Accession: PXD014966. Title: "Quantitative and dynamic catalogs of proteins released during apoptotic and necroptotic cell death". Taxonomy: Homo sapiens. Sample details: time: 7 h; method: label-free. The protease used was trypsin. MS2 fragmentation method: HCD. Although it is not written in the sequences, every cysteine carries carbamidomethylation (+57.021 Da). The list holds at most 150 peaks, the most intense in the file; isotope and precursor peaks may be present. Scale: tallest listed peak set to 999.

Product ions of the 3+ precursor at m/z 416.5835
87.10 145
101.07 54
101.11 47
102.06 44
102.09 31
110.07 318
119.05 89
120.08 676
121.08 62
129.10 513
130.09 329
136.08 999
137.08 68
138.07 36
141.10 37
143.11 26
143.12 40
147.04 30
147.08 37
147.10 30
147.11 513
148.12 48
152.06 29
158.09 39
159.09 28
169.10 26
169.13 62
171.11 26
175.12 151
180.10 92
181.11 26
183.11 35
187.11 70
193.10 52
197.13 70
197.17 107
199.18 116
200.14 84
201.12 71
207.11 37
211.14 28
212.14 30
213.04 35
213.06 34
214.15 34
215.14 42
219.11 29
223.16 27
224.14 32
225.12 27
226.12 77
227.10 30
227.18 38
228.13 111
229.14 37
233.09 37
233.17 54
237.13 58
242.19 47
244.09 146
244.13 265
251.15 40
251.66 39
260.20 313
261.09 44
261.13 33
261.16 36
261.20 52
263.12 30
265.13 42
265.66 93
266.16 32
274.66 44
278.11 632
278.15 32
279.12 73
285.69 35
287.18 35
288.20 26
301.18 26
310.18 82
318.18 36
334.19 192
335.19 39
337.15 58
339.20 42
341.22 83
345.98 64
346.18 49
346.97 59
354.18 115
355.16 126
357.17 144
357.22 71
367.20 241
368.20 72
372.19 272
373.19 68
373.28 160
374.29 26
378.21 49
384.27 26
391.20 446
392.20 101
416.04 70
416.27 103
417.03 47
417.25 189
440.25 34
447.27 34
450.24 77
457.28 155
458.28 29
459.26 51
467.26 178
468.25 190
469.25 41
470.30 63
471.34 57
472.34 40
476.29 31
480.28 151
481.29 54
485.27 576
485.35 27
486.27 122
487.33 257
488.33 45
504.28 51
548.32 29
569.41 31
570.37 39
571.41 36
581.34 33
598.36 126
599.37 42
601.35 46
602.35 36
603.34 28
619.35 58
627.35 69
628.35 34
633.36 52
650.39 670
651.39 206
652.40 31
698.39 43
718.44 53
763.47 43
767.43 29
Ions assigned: 147.11 y1; 260.20 y2; 373.28 y3; 487.33 y4; 650.39 y5; 763.47 y6; 244.13 b2; 372.19 b3; 485.27 b4; 598.36 b5; 129.10 y1-18; 130.09 y1-17; 242.19 y2-18; 470.30 y4-17; 633.36 y5-17; 226.12 b2-18; 227.10 b2-17; 354.18 b3-18; 355.16 b3-17; 467.26 b4-18; 468.25 b4-17; 101.11 a1; 457.28 a4; 570.37 a5; 199.18 int(LI-28); 200.14 int(NL-28); 227.18 int(LI); 228.13 int(NL); 244.09 int(DQ); 278.11 int(YN); 341.22 int(NLL); 391.20 int(IYN); 504.28 int(LIYN); 101.07 imm(Q); 136.08 imm(Y); 137.08 imm(Y)+i; 148.12 y1+i; 279.12 int(YN)+i; 373.19 b3+i; 374.29 y3+i; 392.20 int(IYN)+i; 458.28 a4+i; 469.25 b4-17+i; 486.27 b4+i; 488.33 y4+i; 599.37 b5+i; 651.39 y5+i; 652.40 y5+2i
Peptide candidates:
  KDQLIYNLLK, probability 99%
PTMs: none
Chemical formula: C58H98N14O16
Precursor error: +0.1 ppm
Matched intensity: 58%
Bonds covered: 8 of 9
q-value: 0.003
From protein: L-lactate dehydrogenase A chain (LDHA, P00338)
Neutral mass: 1246.729 Da
Peptide ends: one end was not made by the enzyme
Residues whose order the peaks leave open: K1-D2